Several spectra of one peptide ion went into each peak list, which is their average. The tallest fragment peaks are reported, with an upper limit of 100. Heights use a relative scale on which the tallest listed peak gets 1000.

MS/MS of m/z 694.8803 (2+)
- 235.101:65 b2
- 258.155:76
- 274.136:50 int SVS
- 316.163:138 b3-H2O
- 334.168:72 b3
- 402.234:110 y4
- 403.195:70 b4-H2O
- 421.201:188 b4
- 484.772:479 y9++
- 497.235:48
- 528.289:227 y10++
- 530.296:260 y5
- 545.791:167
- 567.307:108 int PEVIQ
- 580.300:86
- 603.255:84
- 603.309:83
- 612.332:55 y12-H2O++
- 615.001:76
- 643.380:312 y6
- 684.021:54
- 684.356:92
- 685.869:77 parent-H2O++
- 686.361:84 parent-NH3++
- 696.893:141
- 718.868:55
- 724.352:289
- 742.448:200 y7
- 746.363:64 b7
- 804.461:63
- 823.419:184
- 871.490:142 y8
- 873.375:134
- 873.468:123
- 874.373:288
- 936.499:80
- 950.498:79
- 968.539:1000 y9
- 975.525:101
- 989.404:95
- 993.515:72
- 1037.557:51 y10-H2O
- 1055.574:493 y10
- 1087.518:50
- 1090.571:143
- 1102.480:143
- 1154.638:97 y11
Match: FSVSPEVIQGLGR
Conf.: 99%
Calculated monoisotopic mass: 1387.7460 Da | Bond coverage: 8 of 12

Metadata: The analysed material came from Zea mays. Fragmentation used: CID.